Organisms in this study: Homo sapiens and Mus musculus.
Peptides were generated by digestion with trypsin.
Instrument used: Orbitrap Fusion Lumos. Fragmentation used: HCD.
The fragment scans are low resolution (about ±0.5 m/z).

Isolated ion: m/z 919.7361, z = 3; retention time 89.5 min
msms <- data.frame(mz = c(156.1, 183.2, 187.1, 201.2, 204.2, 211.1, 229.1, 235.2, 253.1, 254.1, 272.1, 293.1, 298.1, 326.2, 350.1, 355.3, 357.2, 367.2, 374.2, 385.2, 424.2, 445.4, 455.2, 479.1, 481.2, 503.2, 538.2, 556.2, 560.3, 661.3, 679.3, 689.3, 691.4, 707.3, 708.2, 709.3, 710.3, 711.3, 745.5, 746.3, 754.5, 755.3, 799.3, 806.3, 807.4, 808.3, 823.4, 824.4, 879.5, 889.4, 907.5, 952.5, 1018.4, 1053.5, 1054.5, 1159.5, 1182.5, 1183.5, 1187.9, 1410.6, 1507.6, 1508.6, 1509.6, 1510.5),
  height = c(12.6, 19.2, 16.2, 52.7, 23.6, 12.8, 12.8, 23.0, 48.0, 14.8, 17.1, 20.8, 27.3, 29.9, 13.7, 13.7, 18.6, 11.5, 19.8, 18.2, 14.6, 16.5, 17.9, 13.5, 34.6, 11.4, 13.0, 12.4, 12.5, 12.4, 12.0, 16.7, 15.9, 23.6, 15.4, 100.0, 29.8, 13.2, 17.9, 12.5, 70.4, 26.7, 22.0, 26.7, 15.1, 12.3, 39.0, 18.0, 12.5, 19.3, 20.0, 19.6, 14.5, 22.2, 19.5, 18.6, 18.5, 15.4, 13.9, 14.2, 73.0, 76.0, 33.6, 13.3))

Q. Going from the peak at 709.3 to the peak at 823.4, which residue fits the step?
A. Difference 114.1, in line with asparagine (N) (residue mass 114.0).

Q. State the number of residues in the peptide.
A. The peptide has 24 residues.

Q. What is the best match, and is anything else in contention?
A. EVYEGEVTELTPC[+125.0477]ETENPMGGYGK
Confidence: confident, 99%

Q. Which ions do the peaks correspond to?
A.
ion	m/z
y2-NH3	187.1
a2	201.2
y2	204.2
b2-H2O	211.1
b2	229.1
y3-NH3	350.1
y7++	355.3
y3	367.2
b3-H2O	374.2
y4	424.2
y5	481.2
b4-H2O	503.2
b5-H2O	560.3
b6-H2O	689.3
y7-H2O	691.4
b6	707.3
y7	709.3
y7 isotope	710.3
y13++	754.5
b7	806.3
b7 isotope	807.4
y8	823.4
y8 isotope	824.4
a8	879.5
b8-H2O	889.4
b8	907.5
y9	952.5
b9-H2O	1018.4
y10	1053.5
y11	1182.5
y12	1410.6
y13	1507.6
y13 isotope	1508.6

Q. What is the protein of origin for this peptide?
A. RuvB-like 1 (RUVBL1, Q9Y265, Homo sapiens), residues 129 to 152; number of other genes with the same peptide: 1.

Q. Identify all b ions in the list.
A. b2, b6, b7 and b8.

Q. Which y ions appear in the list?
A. y2, y3, y4, y5, y7, y8, y9, y10, y11, y12 and y13.

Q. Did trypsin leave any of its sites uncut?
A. None were missed.